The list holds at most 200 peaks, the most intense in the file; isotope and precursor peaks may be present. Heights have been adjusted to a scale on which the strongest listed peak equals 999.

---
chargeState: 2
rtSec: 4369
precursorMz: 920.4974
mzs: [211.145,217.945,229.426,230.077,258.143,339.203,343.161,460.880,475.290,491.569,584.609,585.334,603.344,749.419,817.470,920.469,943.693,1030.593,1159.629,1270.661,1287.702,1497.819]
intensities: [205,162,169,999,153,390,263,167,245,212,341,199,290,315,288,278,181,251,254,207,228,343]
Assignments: int. LP = 211.15, b2 = 230.08, y2-NH3 = 258.14, int. PLQ = 339.20, b3 = 343.16, y3 = 475.29, y4-H2O = 585.33, y4 = 603.34, y12^2 = 749.42, y6 = 817.47, y8 = 1030.59, y9 = 1159.63, y10-NH3 = 1270.66, y10 = 1287.70, y12 = 1497.82
Rank 1: DNLPLQENVTIQK[Lactyl]QK 90%
Theoretical neutral mass: 1838.9738 Da; Mass error: +3.5 ppm; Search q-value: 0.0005; Source protein: Kinesin-like protein KIF2C (KIF2C, Q99661); Protein positions: 78-92; Precursor neutral mass: 1838.980 Da

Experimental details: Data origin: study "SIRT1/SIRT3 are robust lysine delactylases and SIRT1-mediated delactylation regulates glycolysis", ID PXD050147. The specimen is from Homo sapiens. The protease used was trypsin. Acquired on Q Exactive HF with HCD.